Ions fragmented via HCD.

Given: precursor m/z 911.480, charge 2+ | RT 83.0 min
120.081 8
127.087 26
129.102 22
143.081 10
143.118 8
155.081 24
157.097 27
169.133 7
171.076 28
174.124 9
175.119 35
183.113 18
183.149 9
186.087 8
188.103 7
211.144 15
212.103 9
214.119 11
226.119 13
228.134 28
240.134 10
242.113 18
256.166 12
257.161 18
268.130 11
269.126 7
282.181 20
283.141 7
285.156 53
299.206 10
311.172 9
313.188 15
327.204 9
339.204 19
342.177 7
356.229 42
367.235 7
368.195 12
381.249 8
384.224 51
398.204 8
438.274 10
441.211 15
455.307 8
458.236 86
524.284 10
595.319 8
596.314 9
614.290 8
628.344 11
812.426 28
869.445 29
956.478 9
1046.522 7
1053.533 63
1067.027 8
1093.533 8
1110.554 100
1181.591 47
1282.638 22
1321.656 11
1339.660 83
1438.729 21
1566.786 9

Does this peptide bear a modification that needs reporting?
Nope.

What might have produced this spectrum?
1. GVVGAVGTAGPSGPSGLPGER [very strong, 99%]

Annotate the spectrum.
127.087: int(GP-CO)
129.102: a2+
155.081: int(GP)
157.097: b2+
175.119: y1+
183.149: int(LP-CO)
211.144: int(LP)
226.119: int(AGP)
228.134: int(VGA)
242.113: int(GPS)
256.166: b3+
285.156: int(GAVG)
313.188: b4+
327.204: int(VVGA)
356.229: a5+
384.224: b5+
441.211: y4-NH3+
458.236: y4+
628.344: y6+
812.426: y8+
869.445: y9+
956.478: y10+
1053.533: y11+
1093.533: y12-NH3+
1110.554: y12+
1181.591: y13+
1282.638: y14+
1321.656: y15-H2O+
1339.660: y15+
1438.729: y16+
1566.786: y18+

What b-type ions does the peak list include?
b2, b3, b4 and b5.

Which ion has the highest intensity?
Identity of m/z 1110.554: y12+ - the last 12 residues (GPSGPSGLPGER), charge 1+.

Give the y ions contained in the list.
y1, y4, y6, y8, y9, y10, y11, y12, y13, y14, y15, y16 and y18.

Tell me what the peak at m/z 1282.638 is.
Peak at m/z 1282.638, assigned y14+: the last 14 residues (TAGPSGPSGLPGER), charge 1+.